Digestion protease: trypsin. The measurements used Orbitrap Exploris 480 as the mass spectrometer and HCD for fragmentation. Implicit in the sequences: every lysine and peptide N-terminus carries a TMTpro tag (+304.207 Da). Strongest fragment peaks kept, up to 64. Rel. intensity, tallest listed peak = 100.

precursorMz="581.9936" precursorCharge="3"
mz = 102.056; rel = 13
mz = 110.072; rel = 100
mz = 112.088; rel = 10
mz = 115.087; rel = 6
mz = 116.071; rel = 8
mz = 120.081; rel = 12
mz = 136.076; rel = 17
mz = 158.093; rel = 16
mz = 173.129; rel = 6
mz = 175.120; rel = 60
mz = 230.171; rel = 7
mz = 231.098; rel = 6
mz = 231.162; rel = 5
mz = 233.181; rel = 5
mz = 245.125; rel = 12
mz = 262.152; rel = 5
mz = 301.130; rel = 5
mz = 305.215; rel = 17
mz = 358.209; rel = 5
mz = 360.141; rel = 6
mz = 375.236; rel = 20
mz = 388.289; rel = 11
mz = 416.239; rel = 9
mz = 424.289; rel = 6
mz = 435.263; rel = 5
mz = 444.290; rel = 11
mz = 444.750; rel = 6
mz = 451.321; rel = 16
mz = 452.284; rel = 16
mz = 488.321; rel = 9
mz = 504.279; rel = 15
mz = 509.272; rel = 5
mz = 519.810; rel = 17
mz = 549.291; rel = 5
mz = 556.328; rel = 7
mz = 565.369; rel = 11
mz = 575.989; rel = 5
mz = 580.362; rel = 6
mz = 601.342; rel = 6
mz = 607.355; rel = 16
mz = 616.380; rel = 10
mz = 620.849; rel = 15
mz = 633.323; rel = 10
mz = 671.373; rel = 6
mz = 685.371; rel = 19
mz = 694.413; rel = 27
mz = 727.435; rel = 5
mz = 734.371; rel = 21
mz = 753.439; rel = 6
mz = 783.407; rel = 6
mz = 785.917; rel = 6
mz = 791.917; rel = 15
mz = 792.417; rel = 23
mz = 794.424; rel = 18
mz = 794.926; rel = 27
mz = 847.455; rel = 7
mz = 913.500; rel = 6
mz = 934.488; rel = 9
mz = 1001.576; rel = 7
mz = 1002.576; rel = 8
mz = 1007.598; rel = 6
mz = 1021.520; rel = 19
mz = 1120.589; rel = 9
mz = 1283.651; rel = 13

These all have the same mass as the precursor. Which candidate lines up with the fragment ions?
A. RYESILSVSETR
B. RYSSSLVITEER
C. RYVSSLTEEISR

Choice C (RYVSSLTEEISR). Count of matched b and y ions: 4 for A, 4 for B and 15 for C.

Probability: 0.99
Peak labels: 102.06 = E immonium, 112.09 = R-NH3 immonium, 136.08 = Y immonium, 158.09 = y1-NH3+, 175.12 = y1+, 231.16 = b1++, 245.13 = y2-NH3+, 262.15 = y2+, 305.22 = cleaved tag, 358.21 = y3-NH3+, 360.14 = internal TEE, 375.24 = y3+, 504.28 = y4+, 556.33 = b7++, 575.99 = prec-H2O+++, 607.36 = b2-NH3+, 620.85 = b8++, 633.32 = y5+, 685.37 = b9++, 734.37 = y6+, 847.46 = y7+, 934.49 = y8+, 1021.52 = y9+, 1120.59 = y10+, 1283.65 = y11+